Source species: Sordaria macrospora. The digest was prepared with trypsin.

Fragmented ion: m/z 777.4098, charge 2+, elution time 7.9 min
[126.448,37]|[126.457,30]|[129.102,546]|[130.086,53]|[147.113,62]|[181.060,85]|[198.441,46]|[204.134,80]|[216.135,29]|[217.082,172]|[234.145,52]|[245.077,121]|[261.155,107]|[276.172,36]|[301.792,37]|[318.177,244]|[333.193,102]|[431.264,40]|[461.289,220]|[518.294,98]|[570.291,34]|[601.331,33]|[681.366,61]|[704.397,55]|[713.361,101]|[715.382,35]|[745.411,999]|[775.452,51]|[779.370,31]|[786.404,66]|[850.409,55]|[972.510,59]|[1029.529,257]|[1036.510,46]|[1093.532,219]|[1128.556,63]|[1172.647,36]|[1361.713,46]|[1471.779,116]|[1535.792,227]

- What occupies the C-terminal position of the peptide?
  K (lysine).

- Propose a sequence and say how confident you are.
  KGFKGSVANM[Oxidation]SLGGGK (prob. 99%)

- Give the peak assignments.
  m/z 745.411: precursor-64(2+)
m/z 129.102: y1-18
m/z 1029.529: y12-64
m/z 318.177: y4
m/z 461.289: b4
m/z 1093.532: y12
m/z 261.155: y3
m/z 333.193: b3
m/z 713.361: y15(2+)
m/z 518.294: y6
m/z 204.134: y2
m/z 147.113: y1
m/z 681.366: y15-64(2+)
m/z 972.510: y11-64
m/z 850.409: y9
m/z 704.397: b7
m/z 130.086: y1-17
m/z 775.452: b8
m/z 1036.510: b10
m/z 1361.713: y15-64
m/z 431.264: y5
m/z 1172.647: b12-64
m/z 601.331: y7-64
m/z 779.370: y8

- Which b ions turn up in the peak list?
  b3, b4, b7, b8 and b10.

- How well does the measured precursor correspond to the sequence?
  The error is +1.2 ppm, given a calculated m/z of 777.4089.

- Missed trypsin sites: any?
  Total missed: 2 (after K1 and K4).

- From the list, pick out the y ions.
  y1, y2, y3, y4, y5, y6, y8, y9, y12 and y15.